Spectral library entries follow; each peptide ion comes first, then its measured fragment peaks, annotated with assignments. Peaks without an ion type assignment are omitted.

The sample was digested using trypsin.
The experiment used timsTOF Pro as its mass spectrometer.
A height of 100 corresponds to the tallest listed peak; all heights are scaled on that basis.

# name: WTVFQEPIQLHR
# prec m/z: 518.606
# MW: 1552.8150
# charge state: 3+
Peak m/z;RA (%);Ion
258.104;4;internal-QE
339.202;5;internal-PIQ
348.189;4;internal-TVF
369.190;4;b3-H2O
405.176;8;internal-FQE
425.259;5;y3
536.296;6;y4-NH3
553.313;48;y4
645.295;13;b5-NH3
649.362;4;y5-NH3
666.395;23;y5
746.427;5;y6-NH3
763.451;100;y6
875.474;10;y7-NH3
892.490;33;y7
1003.539;4;y8-NH3
1020.552;14;y8
1167.628;9;y9
ID confidence: very high